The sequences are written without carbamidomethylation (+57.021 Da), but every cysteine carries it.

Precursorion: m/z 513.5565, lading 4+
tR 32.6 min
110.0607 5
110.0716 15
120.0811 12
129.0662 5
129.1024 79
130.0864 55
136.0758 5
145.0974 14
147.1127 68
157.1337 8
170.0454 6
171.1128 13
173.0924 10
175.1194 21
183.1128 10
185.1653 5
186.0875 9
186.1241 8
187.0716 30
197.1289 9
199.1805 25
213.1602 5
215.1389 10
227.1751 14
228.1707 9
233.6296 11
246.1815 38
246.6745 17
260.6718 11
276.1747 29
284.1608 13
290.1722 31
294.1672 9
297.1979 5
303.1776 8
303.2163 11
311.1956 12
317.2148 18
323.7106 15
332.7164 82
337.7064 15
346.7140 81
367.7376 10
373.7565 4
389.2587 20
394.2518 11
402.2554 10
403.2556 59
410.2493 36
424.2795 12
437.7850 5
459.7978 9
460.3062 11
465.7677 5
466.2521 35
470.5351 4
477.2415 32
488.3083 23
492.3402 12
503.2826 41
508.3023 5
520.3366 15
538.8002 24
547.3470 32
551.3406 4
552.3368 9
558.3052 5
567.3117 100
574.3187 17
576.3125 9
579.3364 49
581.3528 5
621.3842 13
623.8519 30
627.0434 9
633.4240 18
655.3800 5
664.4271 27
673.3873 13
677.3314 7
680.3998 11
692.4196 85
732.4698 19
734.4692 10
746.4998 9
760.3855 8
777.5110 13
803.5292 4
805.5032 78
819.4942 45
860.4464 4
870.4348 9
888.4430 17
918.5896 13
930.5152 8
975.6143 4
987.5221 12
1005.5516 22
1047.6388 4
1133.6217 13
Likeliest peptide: ATHRLLLLGAGESGKSTIVK
Conf.: 0.99
Also possible: none
Modified residues: none
Molecular formula: C90H159N27O27
Mass error: +3.4 ppm
Share of listed intensity explained: 70%
Bonds covered: 14 of 19
Observed mass: 2050.197 Da
Peak labels: y12^2 = 567.3117 | b6 = 692.4196 | b6^2 = 346.7140 | y1-H2O = 129.1024 | b7 = 805.5032 | y1 = 147.1127 | b7^2 = 403.2556 | y1-NH3 = 130.0864 | b5 = 579.3364 | y8 = 819.4942 | y10^2 = 503.2826 | y2 = 246.1815 | y8^2 = 410.2493 | b4 = 466.2521 | y5 = 547.3470 | b5^2 = 290.1722 | y13^2 = 623.8519 | GE internal = 187.0716 | a6 = 664.4271 | LL-CO internal = 199.1805 | y11^2 = 538.8002 | b9^2 = 488.3083 | y10 = 1005.5516 | b6-H2O^2 = 337.7064 | imm H = 110.0716 | HRLL internal = 520.3366 | a2 = 145.0974 | LL internal = 227.1751 | y12 = 1133.6217 | b8 = 918.5896 | LG internal = 171.1128 | a7 = 777.5110 | y14^2 = 680.3998 | b4^2 = 233.6296 | b7-H2O^2 = 394.2518 | TI internal = 215.1389 | b2 = 173.0924 | GAG internal = 186.0875 | y18^3 = 627.0434 | y2-H2O = 228.1707 | b8^2 = 459.7978 | HR internal = 294.1672 | b11^2 = 552.3368 | TI-H2O internal = 197.1289 | GK internal = 186.1241 | y9-H2O^2 = 465.7677 | y17^3 = 581.3528 | y12-H2O^2 = 558.3052 | GA internal = 129.0662 | IV-CO internal = 185.1653 | THRL internal = 508.3023 | IV internal = 213.1602 | b9 = 975.6143 | y18^4 = 470.5351 | a5 = 551.3406

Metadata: Species sampled: Homo sapiens. Digested with trypsin. Which fragmentation method? HCD.